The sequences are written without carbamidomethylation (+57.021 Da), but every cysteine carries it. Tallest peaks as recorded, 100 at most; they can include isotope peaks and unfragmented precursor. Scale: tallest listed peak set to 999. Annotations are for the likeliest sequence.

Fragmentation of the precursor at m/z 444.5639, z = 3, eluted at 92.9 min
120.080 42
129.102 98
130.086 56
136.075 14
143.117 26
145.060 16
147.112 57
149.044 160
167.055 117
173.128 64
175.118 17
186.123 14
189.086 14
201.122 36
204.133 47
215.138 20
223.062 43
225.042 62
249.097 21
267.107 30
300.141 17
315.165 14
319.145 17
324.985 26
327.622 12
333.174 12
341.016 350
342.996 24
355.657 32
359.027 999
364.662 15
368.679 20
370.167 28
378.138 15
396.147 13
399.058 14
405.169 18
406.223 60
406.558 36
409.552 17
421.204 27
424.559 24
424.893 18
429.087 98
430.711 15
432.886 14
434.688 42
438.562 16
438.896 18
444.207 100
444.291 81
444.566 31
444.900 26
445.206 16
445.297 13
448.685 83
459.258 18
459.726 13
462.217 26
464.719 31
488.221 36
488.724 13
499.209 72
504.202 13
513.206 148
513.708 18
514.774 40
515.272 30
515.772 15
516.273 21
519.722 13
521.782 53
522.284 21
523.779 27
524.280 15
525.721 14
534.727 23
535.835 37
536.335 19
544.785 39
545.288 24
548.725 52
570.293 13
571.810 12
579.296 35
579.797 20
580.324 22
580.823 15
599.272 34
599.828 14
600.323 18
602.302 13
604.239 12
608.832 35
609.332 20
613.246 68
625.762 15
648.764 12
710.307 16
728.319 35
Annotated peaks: none
Suggested sequence: none found
Observed mass: 1330.670 Da

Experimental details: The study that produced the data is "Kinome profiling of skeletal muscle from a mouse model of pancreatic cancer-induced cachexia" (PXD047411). Sample organism: Mus musculus. Recorded for this sample: strain: C57BL/6J; material: quadriceps muscle; extract: multiplexed kinase inhibitor bead enrichment. The digest was prepared with trypsin. The instrument was Q Exactive HF, and the fragmentation method was HCD.